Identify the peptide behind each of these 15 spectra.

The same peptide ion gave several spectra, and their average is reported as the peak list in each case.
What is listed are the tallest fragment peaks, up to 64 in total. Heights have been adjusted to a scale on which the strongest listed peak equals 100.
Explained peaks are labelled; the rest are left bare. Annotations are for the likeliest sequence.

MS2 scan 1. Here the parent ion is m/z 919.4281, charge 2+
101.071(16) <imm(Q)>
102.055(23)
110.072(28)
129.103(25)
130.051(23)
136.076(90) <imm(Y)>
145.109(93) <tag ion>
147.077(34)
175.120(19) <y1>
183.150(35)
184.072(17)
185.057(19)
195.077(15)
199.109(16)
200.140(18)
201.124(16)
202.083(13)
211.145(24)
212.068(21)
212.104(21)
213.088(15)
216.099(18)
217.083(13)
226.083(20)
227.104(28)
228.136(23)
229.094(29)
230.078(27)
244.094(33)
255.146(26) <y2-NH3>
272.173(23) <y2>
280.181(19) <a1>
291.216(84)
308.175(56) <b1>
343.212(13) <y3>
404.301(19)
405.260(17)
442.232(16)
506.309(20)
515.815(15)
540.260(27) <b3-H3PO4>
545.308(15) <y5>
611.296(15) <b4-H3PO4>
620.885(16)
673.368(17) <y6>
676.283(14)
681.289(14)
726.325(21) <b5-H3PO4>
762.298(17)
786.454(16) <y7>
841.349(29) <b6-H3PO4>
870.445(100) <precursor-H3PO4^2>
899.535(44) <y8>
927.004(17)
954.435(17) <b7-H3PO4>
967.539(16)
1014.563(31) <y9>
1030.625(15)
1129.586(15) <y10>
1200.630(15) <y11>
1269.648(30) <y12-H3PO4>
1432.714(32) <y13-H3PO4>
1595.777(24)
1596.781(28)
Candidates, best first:
1. (itraq4)-YYS(ph)ADDLLQTTAPR | 99%

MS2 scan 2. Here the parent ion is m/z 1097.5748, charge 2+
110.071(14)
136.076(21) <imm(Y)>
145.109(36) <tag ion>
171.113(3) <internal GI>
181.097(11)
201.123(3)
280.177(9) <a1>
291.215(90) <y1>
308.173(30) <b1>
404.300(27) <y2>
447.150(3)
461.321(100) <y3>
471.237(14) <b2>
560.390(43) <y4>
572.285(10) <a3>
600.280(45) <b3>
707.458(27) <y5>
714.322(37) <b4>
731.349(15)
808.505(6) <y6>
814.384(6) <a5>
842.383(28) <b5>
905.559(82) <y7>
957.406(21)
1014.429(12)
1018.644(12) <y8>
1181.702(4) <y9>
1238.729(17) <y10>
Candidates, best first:
1. (itraq4)-YYENQNGYLPTFVGIK(itraq4) | 99%

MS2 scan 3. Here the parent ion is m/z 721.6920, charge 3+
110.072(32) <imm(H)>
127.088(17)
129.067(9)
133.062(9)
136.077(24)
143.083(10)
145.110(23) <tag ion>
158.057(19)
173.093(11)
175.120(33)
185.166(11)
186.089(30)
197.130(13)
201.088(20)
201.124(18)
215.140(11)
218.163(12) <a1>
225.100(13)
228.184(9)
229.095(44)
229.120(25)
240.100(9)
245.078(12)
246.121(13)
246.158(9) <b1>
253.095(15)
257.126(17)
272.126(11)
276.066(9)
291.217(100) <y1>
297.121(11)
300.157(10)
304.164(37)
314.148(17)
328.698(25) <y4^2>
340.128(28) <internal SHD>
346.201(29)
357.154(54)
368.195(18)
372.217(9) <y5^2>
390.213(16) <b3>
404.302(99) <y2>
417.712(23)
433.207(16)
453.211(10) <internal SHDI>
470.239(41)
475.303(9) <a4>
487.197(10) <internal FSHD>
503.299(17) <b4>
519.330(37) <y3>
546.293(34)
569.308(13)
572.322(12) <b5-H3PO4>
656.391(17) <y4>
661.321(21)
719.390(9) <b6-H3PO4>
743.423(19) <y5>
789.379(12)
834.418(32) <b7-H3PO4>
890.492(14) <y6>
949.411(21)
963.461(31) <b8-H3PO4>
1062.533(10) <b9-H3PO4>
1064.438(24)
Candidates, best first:
1. (itraq4)-TSGLS(ph)FDEVLFSHDIK(itraq4) | 99%

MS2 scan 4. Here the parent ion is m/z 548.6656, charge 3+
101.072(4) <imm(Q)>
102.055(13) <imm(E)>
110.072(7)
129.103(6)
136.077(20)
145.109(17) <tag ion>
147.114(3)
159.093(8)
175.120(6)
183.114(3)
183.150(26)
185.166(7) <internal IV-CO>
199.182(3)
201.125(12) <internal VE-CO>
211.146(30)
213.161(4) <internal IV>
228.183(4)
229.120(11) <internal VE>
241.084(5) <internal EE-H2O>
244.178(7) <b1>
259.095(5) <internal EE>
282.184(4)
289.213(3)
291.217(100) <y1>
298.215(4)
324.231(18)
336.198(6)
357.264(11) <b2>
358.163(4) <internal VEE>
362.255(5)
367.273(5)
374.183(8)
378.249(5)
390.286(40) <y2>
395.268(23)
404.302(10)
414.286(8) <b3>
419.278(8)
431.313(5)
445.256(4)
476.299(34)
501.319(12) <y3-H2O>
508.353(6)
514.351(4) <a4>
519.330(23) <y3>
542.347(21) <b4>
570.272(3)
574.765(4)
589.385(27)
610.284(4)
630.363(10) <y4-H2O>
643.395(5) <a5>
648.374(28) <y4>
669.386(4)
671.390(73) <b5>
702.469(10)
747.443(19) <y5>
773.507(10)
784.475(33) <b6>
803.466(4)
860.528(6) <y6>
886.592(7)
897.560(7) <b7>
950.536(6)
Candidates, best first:
1. (itraq4)-VIGQEIIVEEVK(itraq4) | 99%

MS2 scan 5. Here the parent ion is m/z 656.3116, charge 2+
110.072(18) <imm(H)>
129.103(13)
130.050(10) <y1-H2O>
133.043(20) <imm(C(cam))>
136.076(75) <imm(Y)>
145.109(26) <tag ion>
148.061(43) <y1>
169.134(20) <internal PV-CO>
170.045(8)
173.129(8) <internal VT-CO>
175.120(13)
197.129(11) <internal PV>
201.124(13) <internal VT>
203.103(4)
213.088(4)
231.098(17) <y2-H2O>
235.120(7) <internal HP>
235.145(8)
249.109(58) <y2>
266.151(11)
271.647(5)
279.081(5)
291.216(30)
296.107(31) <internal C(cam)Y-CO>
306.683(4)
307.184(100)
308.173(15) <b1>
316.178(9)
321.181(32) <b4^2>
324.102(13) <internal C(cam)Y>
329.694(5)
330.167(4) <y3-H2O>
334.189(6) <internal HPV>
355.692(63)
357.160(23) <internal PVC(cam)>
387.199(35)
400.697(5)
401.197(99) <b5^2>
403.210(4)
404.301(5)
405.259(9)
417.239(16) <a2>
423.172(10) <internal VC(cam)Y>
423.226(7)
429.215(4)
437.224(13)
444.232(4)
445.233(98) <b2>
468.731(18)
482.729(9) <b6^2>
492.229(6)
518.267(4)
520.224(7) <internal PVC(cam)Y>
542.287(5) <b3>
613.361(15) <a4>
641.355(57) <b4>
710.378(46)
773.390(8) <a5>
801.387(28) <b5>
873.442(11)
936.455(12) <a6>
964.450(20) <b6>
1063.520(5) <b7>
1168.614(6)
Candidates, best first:
1. (itraq4)-YHPVC(cam)YVTE | 99%

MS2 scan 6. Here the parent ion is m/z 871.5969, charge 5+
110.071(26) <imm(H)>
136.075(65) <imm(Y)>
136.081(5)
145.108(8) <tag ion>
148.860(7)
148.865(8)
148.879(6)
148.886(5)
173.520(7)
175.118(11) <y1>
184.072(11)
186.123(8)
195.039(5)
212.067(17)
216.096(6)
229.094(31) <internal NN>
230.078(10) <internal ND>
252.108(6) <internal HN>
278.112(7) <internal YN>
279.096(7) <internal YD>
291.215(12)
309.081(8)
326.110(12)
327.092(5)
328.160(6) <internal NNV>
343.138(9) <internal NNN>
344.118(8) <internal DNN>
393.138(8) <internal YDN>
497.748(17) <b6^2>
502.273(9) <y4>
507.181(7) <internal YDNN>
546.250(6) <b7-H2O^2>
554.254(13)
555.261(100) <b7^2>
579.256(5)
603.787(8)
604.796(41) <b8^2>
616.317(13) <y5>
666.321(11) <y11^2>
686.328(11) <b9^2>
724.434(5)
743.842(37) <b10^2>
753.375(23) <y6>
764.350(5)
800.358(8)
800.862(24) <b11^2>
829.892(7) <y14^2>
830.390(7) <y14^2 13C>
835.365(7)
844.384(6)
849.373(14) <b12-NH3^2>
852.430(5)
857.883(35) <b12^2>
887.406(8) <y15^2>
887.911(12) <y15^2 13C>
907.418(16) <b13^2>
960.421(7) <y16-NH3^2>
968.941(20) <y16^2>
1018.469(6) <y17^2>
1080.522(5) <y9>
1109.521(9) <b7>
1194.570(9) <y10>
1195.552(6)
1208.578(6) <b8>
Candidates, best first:
1. (itraq4)-TK(itraq4)C(cam)SNDDVYDNNVYNNNVYDNNVHNNNVHNNNVR | 99%

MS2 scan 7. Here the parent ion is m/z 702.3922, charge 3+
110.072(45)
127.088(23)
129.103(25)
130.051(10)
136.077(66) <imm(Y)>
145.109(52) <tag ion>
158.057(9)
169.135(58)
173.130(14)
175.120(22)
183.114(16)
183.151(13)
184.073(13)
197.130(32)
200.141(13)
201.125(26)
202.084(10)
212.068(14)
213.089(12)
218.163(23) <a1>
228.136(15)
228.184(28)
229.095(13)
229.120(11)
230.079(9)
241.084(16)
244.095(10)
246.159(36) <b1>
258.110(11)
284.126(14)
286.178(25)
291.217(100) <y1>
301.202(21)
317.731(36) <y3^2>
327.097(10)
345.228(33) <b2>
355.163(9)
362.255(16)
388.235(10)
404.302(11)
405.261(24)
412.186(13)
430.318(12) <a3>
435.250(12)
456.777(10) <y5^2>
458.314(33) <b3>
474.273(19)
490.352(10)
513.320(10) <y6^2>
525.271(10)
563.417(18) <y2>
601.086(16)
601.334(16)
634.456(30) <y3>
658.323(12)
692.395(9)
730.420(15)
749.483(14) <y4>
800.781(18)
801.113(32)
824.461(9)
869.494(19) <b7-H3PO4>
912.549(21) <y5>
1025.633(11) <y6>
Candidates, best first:
1. (itraq4)-TVLLS(ph)NDILYDAK(itraq4)K(itraq4) | 99%

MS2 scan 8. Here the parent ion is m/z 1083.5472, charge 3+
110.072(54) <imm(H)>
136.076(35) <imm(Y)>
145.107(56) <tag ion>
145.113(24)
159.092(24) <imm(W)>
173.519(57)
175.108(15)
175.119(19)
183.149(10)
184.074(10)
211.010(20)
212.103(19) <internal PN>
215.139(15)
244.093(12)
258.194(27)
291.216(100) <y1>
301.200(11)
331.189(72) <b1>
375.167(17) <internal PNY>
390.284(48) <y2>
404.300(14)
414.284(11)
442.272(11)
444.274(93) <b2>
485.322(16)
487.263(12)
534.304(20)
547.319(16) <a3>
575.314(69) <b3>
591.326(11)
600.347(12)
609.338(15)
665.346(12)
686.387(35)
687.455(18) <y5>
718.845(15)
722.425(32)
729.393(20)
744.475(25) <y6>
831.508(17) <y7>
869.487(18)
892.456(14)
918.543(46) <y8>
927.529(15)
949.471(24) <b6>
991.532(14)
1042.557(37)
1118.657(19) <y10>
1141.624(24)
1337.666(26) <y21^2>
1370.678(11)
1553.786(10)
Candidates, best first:
1. (itraq4)-WIMPNYWYHYFTHFTVSSGPSIVK(itraq4) | 90%
Protein: Glideosome-associated protein 50 (GAP50, Q8I2X3)

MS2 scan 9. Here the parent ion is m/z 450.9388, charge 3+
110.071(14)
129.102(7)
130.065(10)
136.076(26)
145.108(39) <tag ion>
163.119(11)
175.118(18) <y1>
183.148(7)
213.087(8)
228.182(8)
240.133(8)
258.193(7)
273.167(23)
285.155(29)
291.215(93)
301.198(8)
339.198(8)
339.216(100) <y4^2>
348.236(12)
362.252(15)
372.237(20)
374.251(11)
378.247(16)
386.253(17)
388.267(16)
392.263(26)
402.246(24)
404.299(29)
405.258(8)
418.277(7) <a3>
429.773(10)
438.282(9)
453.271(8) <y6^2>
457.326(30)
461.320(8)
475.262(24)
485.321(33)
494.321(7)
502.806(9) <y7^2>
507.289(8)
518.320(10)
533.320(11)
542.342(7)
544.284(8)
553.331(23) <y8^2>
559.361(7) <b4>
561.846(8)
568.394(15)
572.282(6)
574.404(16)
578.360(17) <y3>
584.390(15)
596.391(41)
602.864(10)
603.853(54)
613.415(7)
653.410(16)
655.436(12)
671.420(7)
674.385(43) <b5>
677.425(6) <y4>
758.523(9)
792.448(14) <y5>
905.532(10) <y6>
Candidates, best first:
1. (itraq4)-TTVLDVMK(itraq4)R | 99%

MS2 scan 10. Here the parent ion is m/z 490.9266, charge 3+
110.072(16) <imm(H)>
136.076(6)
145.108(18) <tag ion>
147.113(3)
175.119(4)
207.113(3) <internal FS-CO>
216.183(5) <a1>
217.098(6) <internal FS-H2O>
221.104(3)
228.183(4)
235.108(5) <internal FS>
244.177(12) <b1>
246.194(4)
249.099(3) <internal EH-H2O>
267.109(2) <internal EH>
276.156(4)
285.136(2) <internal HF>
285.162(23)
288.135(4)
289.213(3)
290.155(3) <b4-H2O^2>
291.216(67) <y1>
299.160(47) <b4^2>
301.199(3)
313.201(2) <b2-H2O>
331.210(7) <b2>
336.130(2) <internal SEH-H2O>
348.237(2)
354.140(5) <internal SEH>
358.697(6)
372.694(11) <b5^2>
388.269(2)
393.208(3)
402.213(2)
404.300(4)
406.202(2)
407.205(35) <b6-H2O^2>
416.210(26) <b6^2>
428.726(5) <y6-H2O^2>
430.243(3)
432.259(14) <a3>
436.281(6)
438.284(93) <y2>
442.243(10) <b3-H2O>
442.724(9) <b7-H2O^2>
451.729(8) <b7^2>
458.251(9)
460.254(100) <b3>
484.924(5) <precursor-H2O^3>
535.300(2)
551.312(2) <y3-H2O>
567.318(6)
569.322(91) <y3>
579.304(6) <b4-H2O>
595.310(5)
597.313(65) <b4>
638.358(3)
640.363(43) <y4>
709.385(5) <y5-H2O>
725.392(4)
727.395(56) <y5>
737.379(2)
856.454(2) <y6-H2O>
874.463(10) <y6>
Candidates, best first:
1. (itraq4)-VSEHFSAMFK(itraq4) | 99%

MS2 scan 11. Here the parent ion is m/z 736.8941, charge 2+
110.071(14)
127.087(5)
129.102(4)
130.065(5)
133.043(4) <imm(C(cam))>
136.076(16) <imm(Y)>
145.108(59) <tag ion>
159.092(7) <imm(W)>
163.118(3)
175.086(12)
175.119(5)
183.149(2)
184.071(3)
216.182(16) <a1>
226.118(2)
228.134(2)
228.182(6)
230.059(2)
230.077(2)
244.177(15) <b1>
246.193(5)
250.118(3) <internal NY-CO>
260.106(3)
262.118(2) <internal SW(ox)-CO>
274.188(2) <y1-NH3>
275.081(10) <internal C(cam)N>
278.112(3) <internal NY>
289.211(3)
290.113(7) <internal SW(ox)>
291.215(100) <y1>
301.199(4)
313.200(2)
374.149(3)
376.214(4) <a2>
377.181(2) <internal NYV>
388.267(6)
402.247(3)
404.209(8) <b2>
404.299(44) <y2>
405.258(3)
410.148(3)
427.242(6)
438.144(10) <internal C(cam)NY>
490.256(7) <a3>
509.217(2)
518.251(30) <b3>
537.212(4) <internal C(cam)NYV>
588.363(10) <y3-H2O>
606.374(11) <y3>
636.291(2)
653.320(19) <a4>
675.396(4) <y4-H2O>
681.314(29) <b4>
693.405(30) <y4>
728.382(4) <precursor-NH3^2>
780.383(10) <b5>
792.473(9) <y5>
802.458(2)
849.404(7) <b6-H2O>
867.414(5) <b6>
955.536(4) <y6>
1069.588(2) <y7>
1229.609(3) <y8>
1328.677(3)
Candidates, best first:
1. (itraq4)-VC(cam)NYVSW(ox)IK(itraq4) | 99%

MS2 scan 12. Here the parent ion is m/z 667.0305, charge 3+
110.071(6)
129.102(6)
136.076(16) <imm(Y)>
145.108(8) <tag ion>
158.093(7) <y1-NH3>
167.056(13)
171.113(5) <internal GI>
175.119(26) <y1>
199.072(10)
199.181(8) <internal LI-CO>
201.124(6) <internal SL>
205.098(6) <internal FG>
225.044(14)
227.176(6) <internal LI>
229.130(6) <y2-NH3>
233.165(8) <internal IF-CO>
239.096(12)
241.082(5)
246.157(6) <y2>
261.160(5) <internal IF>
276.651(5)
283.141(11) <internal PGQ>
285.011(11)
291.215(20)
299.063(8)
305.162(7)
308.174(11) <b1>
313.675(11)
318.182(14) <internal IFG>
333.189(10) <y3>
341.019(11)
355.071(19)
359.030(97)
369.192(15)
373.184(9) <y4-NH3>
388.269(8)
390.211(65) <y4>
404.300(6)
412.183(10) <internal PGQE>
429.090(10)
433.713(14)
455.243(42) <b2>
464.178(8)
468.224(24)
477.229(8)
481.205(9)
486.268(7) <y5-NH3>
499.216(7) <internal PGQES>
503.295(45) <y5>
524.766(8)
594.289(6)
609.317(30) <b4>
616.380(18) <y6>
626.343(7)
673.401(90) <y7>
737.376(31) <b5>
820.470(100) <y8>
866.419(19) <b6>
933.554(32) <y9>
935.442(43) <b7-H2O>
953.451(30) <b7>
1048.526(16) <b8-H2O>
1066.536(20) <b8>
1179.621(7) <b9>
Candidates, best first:
1. (itraq4)-YFPGQESLIFGILGSAR | 99%

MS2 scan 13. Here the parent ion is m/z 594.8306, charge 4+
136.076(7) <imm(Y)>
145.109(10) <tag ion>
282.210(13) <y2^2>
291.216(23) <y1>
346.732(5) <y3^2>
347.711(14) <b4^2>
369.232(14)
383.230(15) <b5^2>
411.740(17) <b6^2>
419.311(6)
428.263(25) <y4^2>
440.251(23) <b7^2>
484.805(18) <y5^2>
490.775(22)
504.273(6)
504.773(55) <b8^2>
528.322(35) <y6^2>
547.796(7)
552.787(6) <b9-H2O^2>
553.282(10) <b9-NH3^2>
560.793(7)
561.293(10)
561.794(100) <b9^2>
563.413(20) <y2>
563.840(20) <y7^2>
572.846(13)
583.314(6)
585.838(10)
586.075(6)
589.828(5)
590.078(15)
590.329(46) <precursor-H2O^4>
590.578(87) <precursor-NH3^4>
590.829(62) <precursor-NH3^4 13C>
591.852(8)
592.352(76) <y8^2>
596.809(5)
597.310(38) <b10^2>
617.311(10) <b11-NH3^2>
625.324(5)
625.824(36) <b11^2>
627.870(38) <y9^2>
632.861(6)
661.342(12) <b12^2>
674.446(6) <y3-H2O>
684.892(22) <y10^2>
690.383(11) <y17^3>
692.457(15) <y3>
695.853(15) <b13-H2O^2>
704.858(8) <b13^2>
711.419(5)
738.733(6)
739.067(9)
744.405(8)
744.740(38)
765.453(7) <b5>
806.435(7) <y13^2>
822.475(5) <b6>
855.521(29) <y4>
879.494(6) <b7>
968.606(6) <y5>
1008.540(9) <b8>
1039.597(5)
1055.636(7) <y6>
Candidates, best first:
1. (itraq4)-YK(itraq4)GGAGGENAGASLYEK(itraq4)K(itraq4) | 99%
Protein: Fructose-bisphosphate aldolase (FBPA, Q7KQL9)

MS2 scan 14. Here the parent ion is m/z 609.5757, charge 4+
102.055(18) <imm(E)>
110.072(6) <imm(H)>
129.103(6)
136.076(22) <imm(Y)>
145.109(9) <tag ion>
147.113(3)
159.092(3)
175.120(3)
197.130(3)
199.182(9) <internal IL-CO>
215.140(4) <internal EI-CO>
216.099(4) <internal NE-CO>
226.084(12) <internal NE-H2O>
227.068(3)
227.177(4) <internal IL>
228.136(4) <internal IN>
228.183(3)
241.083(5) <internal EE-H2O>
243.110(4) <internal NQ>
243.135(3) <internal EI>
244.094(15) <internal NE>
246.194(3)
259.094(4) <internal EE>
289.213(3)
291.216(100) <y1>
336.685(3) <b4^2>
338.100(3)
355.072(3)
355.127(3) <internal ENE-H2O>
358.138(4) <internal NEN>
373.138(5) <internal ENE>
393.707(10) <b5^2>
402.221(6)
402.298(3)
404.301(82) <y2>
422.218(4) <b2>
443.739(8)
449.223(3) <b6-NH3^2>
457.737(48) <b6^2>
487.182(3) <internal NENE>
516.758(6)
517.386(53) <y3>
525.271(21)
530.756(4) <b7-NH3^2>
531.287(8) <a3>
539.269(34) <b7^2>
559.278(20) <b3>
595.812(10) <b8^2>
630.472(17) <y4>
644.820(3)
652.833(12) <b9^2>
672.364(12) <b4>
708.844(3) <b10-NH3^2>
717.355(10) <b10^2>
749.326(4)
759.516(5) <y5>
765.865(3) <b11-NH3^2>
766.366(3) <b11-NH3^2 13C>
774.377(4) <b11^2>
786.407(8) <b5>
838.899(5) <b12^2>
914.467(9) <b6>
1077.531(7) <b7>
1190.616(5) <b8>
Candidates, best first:
1. (itraq4)-YNHINQYLNENEEILLK(itraq4) | 99%

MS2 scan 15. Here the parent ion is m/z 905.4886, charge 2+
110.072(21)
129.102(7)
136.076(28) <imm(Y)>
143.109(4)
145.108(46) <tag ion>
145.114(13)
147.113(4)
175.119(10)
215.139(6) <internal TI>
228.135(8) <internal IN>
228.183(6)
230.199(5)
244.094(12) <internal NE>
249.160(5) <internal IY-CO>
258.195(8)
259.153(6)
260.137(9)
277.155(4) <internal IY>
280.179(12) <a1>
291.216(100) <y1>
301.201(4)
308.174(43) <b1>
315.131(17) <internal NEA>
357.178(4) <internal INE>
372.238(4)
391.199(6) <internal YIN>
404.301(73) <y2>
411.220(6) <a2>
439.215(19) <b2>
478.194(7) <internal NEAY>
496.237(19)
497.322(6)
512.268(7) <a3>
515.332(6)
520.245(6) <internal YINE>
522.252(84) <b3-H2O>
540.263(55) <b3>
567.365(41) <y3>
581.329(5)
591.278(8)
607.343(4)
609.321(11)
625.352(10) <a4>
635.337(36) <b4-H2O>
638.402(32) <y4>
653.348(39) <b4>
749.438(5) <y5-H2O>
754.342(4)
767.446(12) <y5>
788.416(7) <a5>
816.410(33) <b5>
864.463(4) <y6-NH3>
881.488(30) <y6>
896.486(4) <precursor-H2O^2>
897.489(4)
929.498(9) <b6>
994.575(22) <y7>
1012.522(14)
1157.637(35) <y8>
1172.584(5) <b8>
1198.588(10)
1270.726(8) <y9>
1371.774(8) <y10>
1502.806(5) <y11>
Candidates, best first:
1. (itraq4)-YMTIYINEAYIK(itraq4) | 99%
Protein: High molecular weight rhoptry protein 2 (RhopH2, C0H571)

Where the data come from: Source organism: Plasmodium falciparum. The data were collected using HCD fragmentation.